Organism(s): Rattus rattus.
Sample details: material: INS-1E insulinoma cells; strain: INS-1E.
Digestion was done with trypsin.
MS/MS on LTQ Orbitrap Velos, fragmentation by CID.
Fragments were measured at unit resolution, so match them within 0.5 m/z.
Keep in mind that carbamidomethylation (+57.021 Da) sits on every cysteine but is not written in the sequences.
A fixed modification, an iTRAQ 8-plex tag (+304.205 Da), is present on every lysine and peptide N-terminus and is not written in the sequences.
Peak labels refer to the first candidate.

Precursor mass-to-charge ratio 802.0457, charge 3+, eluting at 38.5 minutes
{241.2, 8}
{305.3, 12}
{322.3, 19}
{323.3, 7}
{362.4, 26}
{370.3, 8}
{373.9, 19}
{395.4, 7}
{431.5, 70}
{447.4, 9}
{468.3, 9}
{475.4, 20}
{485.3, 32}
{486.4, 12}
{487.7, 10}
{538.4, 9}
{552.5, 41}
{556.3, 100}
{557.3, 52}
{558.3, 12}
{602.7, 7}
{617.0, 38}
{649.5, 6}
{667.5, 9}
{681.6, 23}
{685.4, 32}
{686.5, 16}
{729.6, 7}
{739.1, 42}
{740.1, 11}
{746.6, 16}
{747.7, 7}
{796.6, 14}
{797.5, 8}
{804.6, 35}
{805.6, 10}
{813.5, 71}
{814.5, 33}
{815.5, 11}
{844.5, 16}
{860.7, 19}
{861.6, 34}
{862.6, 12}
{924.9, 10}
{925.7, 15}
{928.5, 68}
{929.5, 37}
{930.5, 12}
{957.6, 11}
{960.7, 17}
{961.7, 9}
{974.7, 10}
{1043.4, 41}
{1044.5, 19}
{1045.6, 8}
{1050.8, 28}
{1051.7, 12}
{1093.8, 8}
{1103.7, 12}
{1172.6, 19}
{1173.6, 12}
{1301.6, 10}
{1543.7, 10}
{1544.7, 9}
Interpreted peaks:
mz,ion
322.3,y2
485.3,y3
556.3,y4
685.4,y5
813.5,y6
928.5,y7
1043.4,y8
1172.6,y9
1301.6,y10
1543.7,y12
362.4,b1
475.4,b2
746.6,b4
373.9,b4²⁺
861.6,b5
431.5,b5²⁺
974.7,b6
1103.7,b7
552.5,b7²⁺
617.0,b8²⁺
681.6,b9²⁺
739.1,b10²⁺
796.6,b11²⁺
860.7,b12²⁺
924.9,b13²⁺
960.7,b14²⁺
305.3,y2-NH3
468.3,y3-NH3
538.4,y4-H2O
729.6,b4-NH3
844.5,b5-NH3
957.6,b6-NH3
447.4,a2
486.4,y3 isotope
686.5,y5 isotope
747.7,b4 isotope
814.5,y6 isotope
862.6,b5 isotope
929.5,y7 isotope
1044.5,y8 isotope
1173.6,y9 isotope
1544.7,y12 isotope
Leading candidate: GIRDDIEEEDDQEAYFR
Conf.: almost certain, 99%
Modifications: only the fixed ones
Calculated mass: 2403.1133 Da
Error: +0.8 ppm
Share of listed intensity explained: 78%
Cleavages seen: 14 of 16
From protein: ATP-dependent RNA helicase DDX42 (Ddx42, A0A8I5ZLP6)
Residues: 200-216
Precursor neutral mass: 2403.115 Da